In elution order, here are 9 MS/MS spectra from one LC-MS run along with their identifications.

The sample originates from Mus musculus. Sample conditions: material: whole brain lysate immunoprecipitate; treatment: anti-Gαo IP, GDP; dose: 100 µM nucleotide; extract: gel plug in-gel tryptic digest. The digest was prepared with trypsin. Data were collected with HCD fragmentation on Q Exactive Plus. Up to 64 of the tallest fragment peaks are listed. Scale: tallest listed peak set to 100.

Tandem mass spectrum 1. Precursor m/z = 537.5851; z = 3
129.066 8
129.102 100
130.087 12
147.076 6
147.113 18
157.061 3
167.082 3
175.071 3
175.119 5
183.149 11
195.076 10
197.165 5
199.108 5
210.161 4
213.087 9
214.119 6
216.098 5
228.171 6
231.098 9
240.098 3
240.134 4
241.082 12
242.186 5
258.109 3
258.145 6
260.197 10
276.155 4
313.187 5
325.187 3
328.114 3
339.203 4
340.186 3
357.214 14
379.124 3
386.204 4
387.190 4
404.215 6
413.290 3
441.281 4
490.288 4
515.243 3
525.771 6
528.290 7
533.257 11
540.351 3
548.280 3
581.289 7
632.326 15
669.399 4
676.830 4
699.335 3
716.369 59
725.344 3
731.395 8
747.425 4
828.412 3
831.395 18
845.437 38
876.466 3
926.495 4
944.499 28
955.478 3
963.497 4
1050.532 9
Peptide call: EESSQSSEEKTELK
Confidence: almost certain, 99%
Taxon: Mus musculus
Assignments: y1-H2O (129.102), y1-NH3 (130.087), y1 (147.113), a2 (231.098), b2-H2O (241.082), y2 (260.197), b3-H2O (328.114), y4 (490.288), y9++ (525.771), y10-NH3++ (581.289), y12++ (676.830), y6 (747.425), y7 (876.466), y8 (963.497), y9 (1050.532)
Further peaks fit a co-eluting peptide: KLDPAQSASR, charge 2, m/z 536.79; its peaks: y1 (175.119), b2 (242.186), b3 (357.214), y5 (548.280), y7 (716.369), y8 (831.395)

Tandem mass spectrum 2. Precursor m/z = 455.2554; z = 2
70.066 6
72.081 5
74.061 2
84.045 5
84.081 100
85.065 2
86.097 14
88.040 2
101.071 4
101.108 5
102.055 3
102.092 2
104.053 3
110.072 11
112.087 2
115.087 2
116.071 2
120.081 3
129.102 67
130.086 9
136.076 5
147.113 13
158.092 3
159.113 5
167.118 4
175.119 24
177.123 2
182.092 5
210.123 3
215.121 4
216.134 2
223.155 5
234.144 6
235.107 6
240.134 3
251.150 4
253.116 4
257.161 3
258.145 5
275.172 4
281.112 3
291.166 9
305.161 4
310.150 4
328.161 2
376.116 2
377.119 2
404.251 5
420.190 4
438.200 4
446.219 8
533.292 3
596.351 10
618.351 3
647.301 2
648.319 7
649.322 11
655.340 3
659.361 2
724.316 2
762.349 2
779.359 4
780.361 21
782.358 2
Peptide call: KYTELQK
Confidence: highly likely, 90%
Taxon: Mus musculus
Assignments: imm. T (74.061), imm. E-H2O (84.045), imm. K-NH3 (84.081), imm. L/I (86.097), imm. Q (101.071), a1 (101.108), imm. E (102.055), y1-H2O (129.102), y1-NH3 (130.086), imm. Y (136.076), y1 (147.113), b4-NH3++ (253.116), y2-H2O (257.161), y2-NH3 (258.145), y2 (275.172), y5 (618.351)

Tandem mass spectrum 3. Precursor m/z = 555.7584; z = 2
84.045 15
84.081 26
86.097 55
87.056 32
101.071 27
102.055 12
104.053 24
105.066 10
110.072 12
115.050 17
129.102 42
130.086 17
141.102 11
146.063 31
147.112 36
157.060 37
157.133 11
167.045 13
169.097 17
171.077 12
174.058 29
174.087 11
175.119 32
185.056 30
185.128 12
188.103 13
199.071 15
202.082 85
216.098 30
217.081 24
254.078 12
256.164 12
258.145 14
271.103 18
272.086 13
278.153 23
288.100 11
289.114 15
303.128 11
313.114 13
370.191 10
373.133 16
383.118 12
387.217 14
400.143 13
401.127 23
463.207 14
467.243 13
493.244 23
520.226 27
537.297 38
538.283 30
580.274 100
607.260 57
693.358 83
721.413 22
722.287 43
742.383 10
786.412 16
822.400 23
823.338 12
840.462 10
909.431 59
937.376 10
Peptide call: SNSEISSQMK
Confidence: almost certain, 99%
Taxon: Mus musculus
Assignments: imm. E-H2O (84.045), imm. K-NH3 (84.081), imm. L/I (86.097), imm. N (87.056), imm. Q (101.071), imm. E (102.055), imm. M (104.053), y1-H2O (129.102), y1-NH3 (130.086), y1 (147.112), a2 (174.087), b2-NH3 (185.056), internal SQ-CO (188.103), internal SE-H2O (199.071), b2 (202.082), internal SQ (216.098), internal SE (217.081), b3-H2O (271.103), b3-NH3 (272.086), y2 (278.153), b3 (289.114), internal SSQ (303.128), b4-H2O (400.143), b4-NH3 (401.127), y4 (493.244), y5 (580.274), y6 (693.358), y7 (822.400), y8 (909.431)

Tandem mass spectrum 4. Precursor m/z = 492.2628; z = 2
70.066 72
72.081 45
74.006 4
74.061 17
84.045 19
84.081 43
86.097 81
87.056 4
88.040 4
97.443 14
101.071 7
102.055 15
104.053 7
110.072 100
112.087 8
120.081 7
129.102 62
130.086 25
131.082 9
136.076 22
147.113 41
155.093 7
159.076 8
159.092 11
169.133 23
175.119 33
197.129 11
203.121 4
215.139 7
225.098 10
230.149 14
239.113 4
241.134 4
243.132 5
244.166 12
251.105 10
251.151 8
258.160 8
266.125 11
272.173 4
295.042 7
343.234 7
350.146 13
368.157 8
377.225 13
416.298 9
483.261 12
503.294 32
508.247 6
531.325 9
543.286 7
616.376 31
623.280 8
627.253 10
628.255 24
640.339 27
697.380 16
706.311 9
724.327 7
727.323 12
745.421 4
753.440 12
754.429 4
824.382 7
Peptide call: HQELDTLK
Confidence: highly likely, 85%
Lower-ranked matches: another sequence or form [less likely, 15%]
Taxon: Mus musculus
Assignments: imm. T (74.061), imm. E-H2O (84.045), imm. K-NH3 (84.081), imm. L/I (86.097), imm. D (88.040), imm. Q (101.071), imm. E (102.055), imm. H (110.072), y1-H2O (129.102), y1-NH3 (130.086), y1 (147.113), b2 (266.125), y3-H2O (343.234), parent-H2O++ (483.261), b4 (508.247), b5 (623.280), b6-H2O (706.311), b6 (724.327)

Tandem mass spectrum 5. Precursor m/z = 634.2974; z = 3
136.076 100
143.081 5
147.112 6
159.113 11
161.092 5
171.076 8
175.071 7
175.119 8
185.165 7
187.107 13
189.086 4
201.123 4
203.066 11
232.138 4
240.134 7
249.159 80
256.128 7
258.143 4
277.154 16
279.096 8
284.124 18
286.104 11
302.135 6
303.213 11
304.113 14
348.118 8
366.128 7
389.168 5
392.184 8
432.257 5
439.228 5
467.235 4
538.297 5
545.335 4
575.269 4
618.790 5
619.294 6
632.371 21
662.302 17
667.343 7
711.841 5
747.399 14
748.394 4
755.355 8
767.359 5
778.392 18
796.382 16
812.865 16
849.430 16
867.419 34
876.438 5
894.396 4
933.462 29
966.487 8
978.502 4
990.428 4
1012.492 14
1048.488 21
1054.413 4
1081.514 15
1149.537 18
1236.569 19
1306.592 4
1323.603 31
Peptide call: LYDSVSSTDGEDSLERK
Confidence: almost certain, 99%
Taxon: Mus musculus
Assignments: imm. Y (136.076), y1 (147.112), internal SV-CO (159.113), internal ST-CO (161.092), internal ST-H2O (171.076), internal SS (175.071), internal SV (187.107), internal ST (189.086), internal SL (201.123), internal DS (203.066), a2 (249.159), b2 (277.154), internal YD (279.096), internal DSV-H2O (284.124), internal STD-H2O (286.104), internal DSV (302.135), y2 (303.213), internal STD (304.113), internal YDS-H2O (348.118), internal YDS (366.128), internal DSVS (389.168), b3 (392.184), y3 (432.257), y8++ (467.235), y4 (545.335), y10++ (575.269), y11++ (618.790), y11++ 13C (619.294), y5 (632.371), y12++ (662.302), y13++ (711.841), y6 (747.399), y14++ (755.355), y15++ (812.865), y7 (876.438), y16++ (894.396), y8 (933.462), y9 (1048.488), y10 (1149.537), y11 (1236.569), y12 (1323.603)

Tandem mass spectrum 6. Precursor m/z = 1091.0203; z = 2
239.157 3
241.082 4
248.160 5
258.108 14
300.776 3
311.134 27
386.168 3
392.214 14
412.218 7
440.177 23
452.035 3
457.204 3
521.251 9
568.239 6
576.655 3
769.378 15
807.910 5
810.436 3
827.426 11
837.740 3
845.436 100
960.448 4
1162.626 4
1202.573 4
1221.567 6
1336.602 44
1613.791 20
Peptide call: (-17.03)-QAQEQPGEKLEDPGGLEGSTK
Confidence: highly likely, 90%
Taxon: Mus musculus
Assignments: y2 (248.160), internal QE (258.108), b3 (311.134), internal QEQ (386.168), y4 (392.214), internal PGEK (412.218), b4 (440.177), internal AQEQ (457.204), y5 (521.251), b5 (568.239), y9-H2O (827.426), y9 (845.436), y10 (960.448), y12 (1202.573), b11 (1221.567), b12 (1336.602), y16 (1613.791)

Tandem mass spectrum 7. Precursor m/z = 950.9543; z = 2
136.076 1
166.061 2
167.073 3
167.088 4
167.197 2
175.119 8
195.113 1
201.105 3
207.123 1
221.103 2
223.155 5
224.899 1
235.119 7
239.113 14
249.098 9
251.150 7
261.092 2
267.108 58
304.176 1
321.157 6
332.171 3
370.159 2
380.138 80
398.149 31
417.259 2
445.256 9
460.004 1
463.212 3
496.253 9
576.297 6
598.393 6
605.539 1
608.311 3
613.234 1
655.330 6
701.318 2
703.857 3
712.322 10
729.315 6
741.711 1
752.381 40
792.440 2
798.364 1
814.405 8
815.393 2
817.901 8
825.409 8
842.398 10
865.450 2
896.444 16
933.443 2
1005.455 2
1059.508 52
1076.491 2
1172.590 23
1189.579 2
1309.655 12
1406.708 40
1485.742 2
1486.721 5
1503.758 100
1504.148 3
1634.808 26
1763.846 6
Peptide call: HEMPPHIYAISESAYR
Confidence: almost certain, 99%
Taxon: Mus musculus
Assignments: imm. Y (136.076), y1 (175.119), internal PP (195.113), internal PH-CO (207.123), internal HI-CO (223.155), internal PH (235.119), a2 (239.113), b2-H2O (249.098), internal HI (251.150), internal EM (261.092), b2 (267.108), y2-NH3 (321.157), internal PPH (332.171), a3 (370.159), b3-H2O (380.138), b3 (398.149), internal PPHI (445.256), internal MPPH (463.212), y4 (496.253), y11++ (655.330), a6 (701.318), y12++ (703.857), y6 (712.322), b6 (729.315), y13++ (752.381), a7 (814.405), y14++ (817.901), y7 (825.409), b7 (842.398), y8 (896.444), b8 (1005.455), y9 (1059.508), b9 (1076.491), y10 (1172.590), b10 (1189.579), y11 (1309.655), y12 (1406.708), y13-H2O (1485.742), y13-NH3 (1486.721), y13 (1503.758), y14 (1634.808), y15 (1763.846)

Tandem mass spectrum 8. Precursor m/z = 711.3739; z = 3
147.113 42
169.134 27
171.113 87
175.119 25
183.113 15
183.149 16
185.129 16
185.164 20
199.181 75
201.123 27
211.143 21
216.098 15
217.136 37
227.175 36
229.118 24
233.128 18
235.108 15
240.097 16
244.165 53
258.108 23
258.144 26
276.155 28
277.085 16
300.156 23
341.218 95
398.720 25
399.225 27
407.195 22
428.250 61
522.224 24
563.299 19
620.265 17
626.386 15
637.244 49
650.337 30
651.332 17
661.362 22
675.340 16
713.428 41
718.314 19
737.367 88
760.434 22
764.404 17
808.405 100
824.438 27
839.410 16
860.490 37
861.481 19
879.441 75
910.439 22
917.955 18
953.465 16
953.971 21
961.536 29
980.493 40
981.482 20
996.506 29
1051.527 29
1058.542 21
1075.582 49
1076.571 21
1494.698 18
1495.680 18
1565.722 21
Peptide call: IIAPPERDMLPSEGDVAPPK
Confidence: highly likely, 90%
Taxon: Mus musculus
Assignments: y1 (147.113), y3++ (171.113), a2 (199.181), b2 (227.175), y2 (244.165), y3 (341.218), b7-NH3 (760.434), y17++ (917.955), y18++ (953.465), y18++ 13C (953.971), y10 (996.506)

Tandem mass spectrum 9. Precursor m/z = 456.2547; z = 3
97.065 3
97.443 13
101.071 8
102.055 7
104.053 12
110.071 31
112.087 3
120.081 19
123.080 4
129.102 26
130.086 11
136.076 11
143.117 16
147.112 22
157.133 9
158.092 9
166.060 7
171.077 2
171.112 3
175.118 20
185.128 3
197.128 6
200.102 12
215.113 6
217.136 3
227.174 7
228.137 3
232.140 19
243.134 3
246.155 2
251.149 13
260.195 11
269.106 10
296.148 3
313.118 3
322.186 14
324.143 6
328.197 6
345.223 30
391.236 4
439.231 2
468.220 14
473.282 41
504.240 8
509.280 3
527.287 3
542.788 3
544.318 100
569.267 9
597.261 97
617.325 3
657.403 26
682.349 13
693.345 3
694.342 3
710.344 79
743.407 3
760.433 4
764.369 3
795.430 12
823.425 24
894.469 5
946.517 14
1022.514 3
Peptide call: (-17.03)-QRAEELLAQLGR
Confidence: almost certain, 99%
Taxon: Mus musculus
Assignments: imm. Q (101.071), imm. E (102.055), imm. R-NH3 (112.087), internal LG-CO (143.117), internal LA-CO (157.133), y1-NH3 (158.092), internal LG (171.112), y1 (175.118), internal LA (185.128), internal AQ (200.102), y2-NH3 (215.113), internal LL (227.174), y2 (232.140), internal EL (243.134), y3-NH3 (328.197), y3 (345.223), b4 (468.220), y4 (473.282), y5-NH3 (527.287), y5 (544.318), a5 (569.267), b5 (597.261), y6 (657.403), a6 (682.349), b6 (710.344), a7 (795.430), b7 (823.425), b8 (894.469), b9 (1022.514)